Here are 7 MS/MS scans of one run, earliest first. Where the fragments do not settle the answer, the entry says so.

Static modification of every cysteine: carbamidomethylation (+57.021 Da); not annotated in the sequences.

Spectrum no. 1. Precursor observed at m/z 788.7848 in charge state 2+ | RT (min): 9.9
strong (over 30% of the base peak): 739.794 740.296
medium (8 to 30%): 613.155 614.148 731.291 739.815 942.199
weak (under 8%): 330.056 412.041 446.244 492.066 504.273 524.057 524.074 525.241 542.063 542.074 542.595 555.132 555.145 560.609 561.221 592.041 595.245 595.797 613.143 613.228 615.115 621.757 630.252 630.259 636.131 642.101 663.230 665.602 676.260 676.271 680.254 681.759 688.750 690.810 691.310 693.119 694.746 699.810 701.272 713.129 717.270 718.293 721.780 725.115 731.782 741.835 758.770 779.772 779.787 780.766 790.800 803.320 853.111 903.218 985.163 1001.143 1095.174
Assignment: GYS(ph)DRDGY(ph)GRDR
Certainty: fair
Alternatives: GY(ph)SDRDGY(ph)GRDR - speculative
Too few site-determining ions to place the modification firmly.
From protein: RNA-binding motif protein, X chromosome (RBMX, P38159)
Ion assignments for the first candidate: 740.296 -> parent-H3PO4^2 13C | 739.794 -> parent-H3PO4^2 | 803.320 -> y6 | 779.772 -> parent-H2O^2 | 446.244 -> y3 | 676.271 -> b6-H3PO4 | 595.245 -> y9^2

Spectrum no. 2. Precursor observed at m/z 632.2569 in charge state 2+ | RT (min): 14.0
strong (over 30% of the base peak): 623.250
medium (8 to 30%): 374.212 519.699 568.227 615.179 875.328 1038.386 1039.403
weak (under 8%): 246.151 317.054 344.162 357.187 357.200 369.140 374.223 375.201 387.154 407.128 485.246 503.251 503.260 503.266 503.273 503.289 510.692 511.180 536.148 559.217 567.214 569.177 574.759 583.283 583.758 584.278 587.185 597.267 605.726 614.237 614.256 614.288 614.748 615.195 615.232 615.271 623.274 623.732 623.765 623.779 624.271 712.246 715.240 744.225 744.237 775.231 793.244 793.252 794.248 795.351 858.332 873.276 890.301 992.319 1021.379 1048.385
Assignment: QPYY(ph)EEQAR
Certainty: firm
PTMs: phosphorylation on Y4
Bonds covered: 5 of 8
Order taken from the database: Y4-E5, Q7-R9
Ion assignments: 623.250 -> parent-H2O^2 | 519.699 -> y7^2 | 615.179 -> b4-NH3 | 875.328 -> y6 | 1038.386 -> y7 | 568.227 -> y8^2 | 374.212 -> y3 | 510.692 -> y7-H2O^2 | 873.276 -> b6-NH3 | 744.225 -> b5-NH3 | 623.732 -> parent-NH3^2 | 614.288 -> y5-H2O | 559.217 -> y8-H2O^2 | 1021.379 -> y7-NH3 | 357.187 -> y3-NH3 | 615.271 -> y5-NH3 | 503.260 -> y4 | 511.180 -> y7-NH3^2 | 485.246 -> y4-H2O | 890.301 -> b6

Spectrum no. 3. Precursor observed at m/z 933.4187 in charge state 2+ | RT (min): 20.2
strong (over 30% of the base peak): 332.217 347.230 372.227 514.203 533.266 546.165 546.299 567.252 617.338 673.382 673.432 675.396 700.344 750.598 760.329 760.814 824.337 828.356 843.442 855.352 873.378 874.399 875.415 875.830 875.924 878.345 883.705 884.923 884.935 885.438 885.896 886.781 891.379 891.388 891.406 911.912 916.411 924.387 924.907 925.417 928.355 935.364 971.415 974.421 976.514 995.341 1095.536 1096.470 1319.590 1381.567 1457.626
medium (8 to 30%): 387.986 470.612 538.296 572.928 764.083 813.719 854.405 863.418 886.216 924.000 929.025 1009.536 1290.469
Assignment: KTS(ph)GLSSSPST(ph)PTQVTK
Certainty: speculative
Alternatives: KTSGLS(ph)SSPST(ph)PTQVTK - speculative; KT(ph)SGLSSSPST(ph)PTQVTK - speculative; KTSGLSS(ph)SPST(ph)PTQVTK - speculative
Too few site-determining ions to place the modification firmly.
Ion assignments for the first candidate: 673.382 -> y6 | 925.417 -> b9 | 567.252 -> b5 | 843.442 -> y8-H3PO4 | 347.230 -> y3 | 924.907 -> parent-NH3^2 | 828.356 -> b8 | 854.405 -> y7

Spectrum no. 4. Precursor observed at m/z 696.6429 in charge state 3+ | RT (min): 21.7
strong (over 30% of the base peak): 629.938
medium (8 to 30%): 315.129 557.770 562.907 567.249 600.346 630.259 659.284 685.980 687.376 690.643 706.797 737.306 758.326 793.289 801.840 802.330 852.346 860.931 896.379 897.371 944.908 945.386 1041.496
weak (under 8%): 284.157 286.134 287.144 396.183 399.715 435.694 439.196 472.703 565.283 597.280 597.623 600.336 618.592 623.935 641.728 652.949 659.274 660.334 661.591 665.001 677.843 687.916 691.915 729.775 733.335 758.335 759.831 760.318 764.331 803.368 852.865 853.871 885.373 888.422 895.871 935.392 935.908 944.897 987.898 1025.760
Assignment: LSPSTSGPHSHDY(ph)LPQER
Certainty: good
PTMs: phosphorylation on Y13
Bonds covered: 7 of 17
From protein: Helicase MOV-10 (MOV10, Q9HCE1)
Order taken from the database: G7-D12, Y13-R18
Ion assignments: 629.938 -> y16^3 | 758.326 -> y12^2 | 690.643 -> parent-H2O^3 | 852.346 -> y14^2 | 801.840 -> y13^2 | 935.908 -> y16-NH3^2 | 987.898 -> y17^2 | 895.871 -> y15^2 | 935.392 -> y16-H2O^2 | 885.373 -> y6

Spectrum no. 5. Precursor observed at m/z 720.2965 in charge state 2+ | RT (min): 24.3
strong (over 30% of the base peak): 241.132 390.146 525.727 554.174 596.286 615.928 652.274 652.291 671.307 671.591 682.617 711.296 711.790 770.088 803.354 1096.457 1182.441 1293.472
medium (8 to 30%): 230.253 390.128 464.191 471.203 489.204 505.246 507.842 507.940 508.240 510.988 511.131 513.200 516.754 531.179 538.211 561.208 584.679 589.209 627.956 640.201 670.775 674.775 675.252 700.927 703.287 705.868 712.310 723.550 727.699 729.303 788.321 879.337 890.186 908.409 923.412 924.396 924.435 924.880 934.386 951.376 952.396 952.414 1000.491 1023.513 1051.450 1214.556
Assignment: KESY(ph)SIYVY(ph)K
Certainty: fair
Alternatives: KESYS(ph)IYVY(ph)K - speculative
Too few site-determining ions to place the modification firmly.
Ion assignments for the first candidate: 390.146 -> y2 | 711.790 -> parent-NH3^2 | 652.274 -> y4 | 525.727 -> b8^2 | 711.296 -> parent-H2O^2 | 1182.441 -> y8 | 671.307 -> parent-H3PO4^2 | 1293.472 -> b9 | 788.321 -> b6 | 531.179 -> internal SY(ph)SI | 489.204 -> y3 | 951.376 -> b7

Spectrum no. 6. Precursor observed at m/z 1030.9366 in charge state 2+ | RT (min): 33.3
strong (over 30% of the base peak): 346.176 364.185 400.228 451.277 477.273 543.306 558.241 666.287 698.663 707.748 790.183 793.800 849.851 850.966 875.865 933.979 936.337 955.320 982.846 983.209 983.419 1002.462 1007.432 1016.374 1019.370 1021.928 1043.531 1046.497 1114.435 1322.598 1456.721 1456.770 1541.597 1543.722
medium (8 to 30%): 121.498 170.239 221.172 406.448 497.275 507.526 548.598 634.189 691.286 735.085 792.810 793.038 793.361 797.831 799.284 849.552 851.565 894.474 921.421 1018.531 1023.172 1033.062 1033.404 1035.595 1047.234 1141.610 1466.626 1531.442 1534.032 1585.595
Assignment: ISYIPDEEVSS(ph)PS(ph)PPQR
Certainty: fair
Alternatives: ISYIPDEEVS(ph)SPS(ph)PPQR - speculative; ISYIPDEEVS(ph)S(ph)PSPPQR - speculative
Too few site-determining ions to place the modification firmly.
From protein: Insulin-like growth factor 2 mRNA-binding protein 2 (IGF2BP2, Q9Y6M1)
Ion assignments for the first candidate: 1021.928 -> parent-H2O^2 | 346.176 -> b3-H2O | 364.185 -> b3 | 1114.435 -> y9 | 1046.497 -> b9 | 400.228 -> y3 | 477.273 -> b4 | 497.275 -> y4 | 792.810 -> y13^2 | 1466.626 -> b13-H3PO4

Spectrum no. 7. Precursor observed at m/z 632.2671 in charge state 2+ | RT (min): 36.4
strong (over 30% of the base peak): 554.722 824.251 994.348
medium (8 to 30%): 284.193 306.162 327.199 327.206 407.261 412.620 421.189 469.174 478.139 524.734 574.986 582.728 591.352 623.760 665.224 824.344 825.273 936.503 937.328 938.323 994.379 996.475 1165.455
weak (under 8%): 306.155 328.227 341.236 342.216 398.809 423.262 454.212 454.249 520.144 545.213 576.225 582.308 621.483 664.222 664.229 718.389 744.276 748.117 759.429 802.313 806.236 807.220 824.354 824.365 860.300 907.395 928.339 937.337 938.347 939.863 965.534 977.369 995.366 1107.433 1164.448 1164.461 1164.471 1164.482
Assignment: VGLGICY(ph)DMR
Certainty: firm
PTMs: phosphorylation on Y7
Bonds covered: 8 of 9
From protein: Omega-amidase NIT2 (NIT2, Q9NQR4)
Order taken from the database: M9-R10
Ion assignments: 824.251 -> y5 | 994.348 -> y7 | 327.199 -> b4 | 582.728 -> y9^2 | 306.162 -> y2 | 469.174 -> y6^2 | 421.189 -> y3 | 412.620 -> y5^2 | 623.760 -> parent-NH3^2 | 1165.455 -> y9 13C | 937.328 -> y6 | 582.308 -> b6-H2O | 664.222 -> y4 | 545.213 -> y8-H2O^2 | 806.236 -> y5-H2O | 807.220 -> y5-NH3 | 1164.461 -> y9 | 1107.433 -> y8

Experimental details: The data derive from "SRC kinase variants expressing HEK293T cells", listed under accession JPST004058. The sample was obtained from Homo sapiens. Lysate digested with EasyPep Mini kit; phosphopeptides enriched with High-Select TiO2 kit; LC-MS/MS. Sample conditions: strain: HEK293T; material: cell lysate; extract: TiO2 phosphopeptide enrichment. The digestion used trypsin.